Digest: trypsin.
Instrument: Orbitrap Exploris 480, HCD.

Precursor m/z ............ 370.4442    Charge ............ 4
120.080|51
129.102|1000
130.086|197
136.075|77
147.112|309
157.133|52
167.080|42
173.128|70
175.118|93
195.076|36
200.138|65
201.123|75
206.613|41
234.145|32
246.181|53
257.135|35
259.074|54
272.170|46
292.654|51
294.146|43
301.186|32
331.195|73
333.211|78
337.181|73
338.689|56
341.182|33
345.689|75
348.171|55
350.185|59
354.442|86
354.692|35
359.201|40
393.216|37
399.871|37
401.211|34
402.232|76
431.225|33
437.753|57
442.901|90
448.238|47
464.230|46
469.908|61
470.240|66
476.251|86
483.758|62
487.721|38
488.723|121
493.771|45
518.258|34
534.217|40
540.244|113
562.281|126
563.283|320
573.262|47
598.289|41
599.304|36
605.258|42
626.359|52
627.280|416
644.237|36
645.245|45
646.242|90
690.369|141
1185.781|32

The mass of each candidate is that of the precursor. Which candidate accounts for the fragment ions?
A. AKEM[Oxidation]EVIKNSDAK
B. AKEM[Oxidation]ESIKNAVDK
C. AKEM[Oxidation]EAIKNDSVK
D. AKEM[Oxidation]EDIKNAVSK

Choice C (AKEM[Oxidation]EAIKNDSVK). Compare the matched b and y ions: 5 for A, 5 for B, 12 for C and 7 for D.

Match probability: 0.99
Peaks accounted for: y1-18 129.10, y1-17 130.09, y1 147.11, b2 200.14, y2 246.18, a3 301.19, y3 333.21, y6-17^2 337.18, y6^2 345.69, p-64^4 354.44, p-64^4 13C 354.69, y7^2 402.23, y8^2 437.75, y4 448.24, y12^3 469.91, y12^3 13C 470.24, int. KEM[Oxidation]E 534.22, y5 562.28, b5 605.26, y6 690.37